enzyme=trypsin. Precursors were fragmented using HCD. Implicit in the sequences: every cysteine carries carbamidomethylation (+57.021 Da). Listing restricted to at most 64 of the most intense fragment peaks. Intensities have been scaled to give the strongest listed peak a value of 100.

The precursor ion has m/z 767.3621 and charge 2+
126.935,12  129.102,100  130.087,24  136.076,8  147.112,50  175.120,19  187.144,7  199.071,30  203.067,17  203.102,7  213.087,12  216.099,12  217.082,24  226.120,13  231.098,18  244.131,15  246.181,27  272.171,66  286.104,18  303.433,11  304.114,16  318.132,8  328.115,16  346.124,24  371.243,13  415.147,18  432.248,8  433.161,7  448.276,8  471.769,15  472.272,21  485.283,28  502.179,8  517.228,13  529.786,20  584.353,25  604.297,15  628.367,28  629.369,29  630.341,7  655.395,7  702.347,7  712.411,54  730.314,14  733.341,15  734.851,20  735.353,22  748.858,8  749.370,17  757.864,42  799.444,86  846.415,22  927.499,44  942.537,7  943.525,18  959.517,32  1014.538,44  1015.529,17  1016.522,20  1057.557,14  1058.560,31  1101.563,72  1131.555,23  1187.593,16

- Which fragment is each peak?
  {"175.120": "y1 +R", "272.171": "y2 +P", "371.243": "y3 +V", "485.283": "y4 +N", "584.353": "y5 +V", "655.395": "y6 +A", "712.411": "y7 +G", "799.444": "y8 +S", "927.499": "y9 +Q", "1014.538": "y10 +S", "1101.563": "y11 +S", "203.067": "b2 +SD", "304.114": "b3 +T", "433.161": "b4 +E", "286.104": "b3-H2O", "415.147": "b4-H2O", "502.179": "b5-H2O", "216.099": "int SGA", "318.132": "int TES", "328.115": "int DTE-H2O", "346.124": "int DTE"}

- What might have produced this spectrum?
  {"SDTESSQSGAVNVPR": "confident, 99%"}

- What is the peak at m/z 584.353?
  The peak at m/z 584.353 is assigned to y5, which represents the last 5 residues (VNVPR), charge 1+.